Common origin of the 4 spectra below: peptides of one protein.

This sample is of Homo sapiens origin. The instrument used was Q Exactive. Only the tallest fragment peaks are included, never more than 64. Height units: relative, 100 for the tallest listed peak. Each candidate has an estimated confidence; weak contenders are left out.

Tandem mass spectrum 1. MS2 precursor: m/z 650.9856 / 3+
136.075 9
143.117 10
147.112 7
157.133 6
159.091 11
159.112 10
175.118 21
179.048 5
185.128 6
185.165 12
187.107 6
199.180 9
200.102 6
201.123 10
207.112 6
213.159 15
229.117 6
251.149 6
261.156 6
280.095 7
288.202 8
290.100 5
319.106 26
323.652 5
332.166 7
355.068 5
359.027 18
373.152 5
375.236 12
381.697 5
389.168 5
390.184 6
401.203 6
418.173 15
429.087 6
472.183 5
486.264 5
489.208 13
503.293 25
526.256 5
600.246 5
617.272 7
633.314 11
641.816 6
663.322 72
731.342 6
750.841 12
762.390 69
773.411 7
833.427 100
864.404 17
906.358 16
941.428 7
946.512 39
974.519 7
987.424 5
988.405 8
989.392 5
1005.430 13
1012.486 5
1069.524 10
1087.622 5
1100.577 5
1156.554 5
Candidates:
  GNM(ox)VAQSSDVIAVC(cam)QSLR, probability 99%
Labelled peaks:
y7 833.427
y5 663.322
y6 762.390
y8 946.512
b3 319.106
y4 503.293
y1 175.118
b9 906.358
b4 418.173
VI internal 213.159
b10 1005.430
b5 489.208
y3 375.236
VI-CO internal 185.165
SL internal 201.123
b10-NH3 988.405
y2 288.202
b6 617.272
y5(2+) 332.166
b10-CH4SO 941.428
IA internal 185.128
IA-CO internal 157.133
a4 390.184
AQ internal 200.102
y5-NH3(2+) 323.652
b10-H2O 987.424
b5-NH3 472.183
SSD internal 290.100
y6(2+) 381.697
y4-NH3 486.264
b6-NH3 600.246
SSDV internal 389.168

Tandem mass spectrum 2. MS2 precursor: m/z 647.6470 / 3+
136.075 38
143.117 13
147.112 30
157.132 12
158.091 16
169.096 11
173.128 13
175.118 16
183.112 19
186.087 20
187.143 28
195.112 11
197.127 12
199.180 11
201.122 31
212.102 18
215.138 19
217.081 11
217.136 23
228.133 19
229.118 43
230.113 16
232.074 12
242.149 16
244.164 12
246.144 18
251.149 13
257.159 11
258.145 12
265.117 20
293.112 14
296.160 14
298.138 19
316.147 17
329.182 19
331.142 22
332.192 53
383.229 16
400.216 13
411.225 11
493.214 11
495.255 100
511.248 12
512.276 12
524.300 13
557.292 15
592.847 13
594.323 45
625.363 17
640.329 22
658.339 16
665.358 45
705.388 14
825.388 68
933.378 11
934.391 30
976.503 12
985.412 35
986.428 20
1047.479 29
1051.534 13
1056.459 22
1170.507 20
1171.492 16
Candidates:
  LDSLQTLNAC(cam)C(cam)AVYGQK, probability 99%
Labelled peaks:
y4 495.255
y7 825.388
y3 332.192
y6 665.358
y5 594.323
b2 229.118
Imm-Y 136.075
y8 985.412
a2 201.122
y1 147.112
TL-CO internal 187.143
y9 1056.459
b6-H2O 640.329
C(cam)AV internal 331.142
y10 1170.507
NA internal 186.087
y8+i 986.428
b3-H2O 298.138
LN internal 228.133
TL internal 215.138
SLQ internal 329.182
QT-H2O internal 212.102
b3 316.147
b6 658.339
QT internal 230.113
NA-CO internal 158.091
y10+i 1171.492
LQ internal 242.149
b5 557.292
TLNA internal 400.216
AC(cam) internal 232.074
y2-NH3 258.145
TL-H2O internal 197.127
y8(2+) 493.214
b4-H2O 411.225
y2-H2O 257.159

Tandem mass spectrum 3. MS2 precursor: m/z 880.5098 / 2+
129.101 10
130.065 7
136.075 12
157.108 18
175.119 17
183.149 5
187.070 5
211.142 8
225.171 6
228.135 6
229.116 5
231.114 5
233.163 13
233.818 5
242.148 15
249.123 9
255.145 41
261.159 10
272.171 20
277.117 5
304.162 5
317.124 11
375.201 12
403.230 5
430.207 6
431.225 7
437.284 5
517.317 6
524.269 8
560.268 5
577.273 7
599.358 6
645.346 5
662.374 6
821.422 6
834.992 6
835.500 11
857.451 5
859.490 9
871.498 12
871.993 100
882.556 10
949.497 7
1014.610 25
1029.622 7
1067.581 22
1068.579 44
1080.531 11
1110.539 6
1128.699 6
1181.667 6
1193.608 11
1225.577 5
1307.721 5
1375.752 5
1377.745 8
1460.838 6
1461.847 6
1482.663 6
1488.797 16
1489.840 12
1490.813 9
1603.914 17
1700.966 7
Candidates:
  RLIALLMAFVC(cam)SLPR, probability 99%
Labelled peaks:
prec-NH3(2+) 871.993
y2-NH3 255.145
y2 272.171
y1-H2O 157.108
y14 1603.914
y1 175.119
prec-H2O(2+) 871.498
y9 1080.531
y10 1193.608
b8 882.556
y13 1490.813
y12 1377.745
LP internal 211.142
y8 949.497
b9 1029.622
y7-NH3(2+) 431.225
b10 1128.699
y11-NH3(2+) 645.346
b4-NH3 437.284
b12 1375.752
LP-CO internal 183.149

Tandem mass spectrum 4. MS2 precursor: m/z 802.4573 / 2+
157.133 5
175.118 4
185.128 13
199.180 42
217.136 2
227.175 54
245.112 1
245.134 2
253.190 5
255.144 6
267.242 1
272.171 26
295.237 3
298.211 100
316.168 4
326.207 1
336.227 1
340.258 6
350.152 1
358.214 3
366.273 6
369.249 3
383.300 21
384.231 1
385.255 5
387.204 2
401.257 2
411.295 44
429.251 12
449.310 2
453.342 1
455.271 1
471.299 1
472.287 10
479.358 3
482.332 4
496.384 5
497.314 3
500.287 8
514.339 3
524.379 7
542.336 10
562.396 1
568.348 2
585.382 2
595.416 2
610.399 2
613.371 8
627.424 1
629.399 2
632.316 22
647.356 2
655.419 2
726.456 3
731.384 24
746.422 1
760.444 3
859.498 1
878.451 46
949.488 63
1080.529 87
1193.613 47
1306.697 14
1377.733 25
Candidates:
  LIALLMAFVC(cam)SLPR, probability 99%
Labelled peaks:
b3 298.211
y9 1080.529
y8 949.488
b2 227.175
y10 1193.613
y7 878.451
b4 411.295
a2 199.180
y2 272.171
y12 1377.733
y6 731.384
y5 632.316
a4 383.300
y11 1306.697
IA internal 185.128
ALLM internal 429.251
y4 472.287
b5 524.379
y2-NH3 255.144
a5 496.384
IA-CO internal 157.133
y3 385.255
LMA internal 316.168
y1 175.118
LLM internal 358.214
b7 726.456
LM internal 245.134
b6 655.419
LM-CO internal 217.136
a6 627.424
MAF internal 350.152

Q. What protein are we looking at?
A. MMS19 nucleotide excision repair protein homolog (MMS19, Q96T76).

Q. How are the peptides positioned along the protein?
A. LDSLQTLNACCAVYGQK (276-292), GNMVAQSSDVIAVCQSLR (586-603), RLIALLMAFVCSLPR (713-727), LIALLMAFVCSLPR (714-727).

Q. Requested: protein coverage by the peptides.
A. 5% of the sequence (50 out of 1030 residues).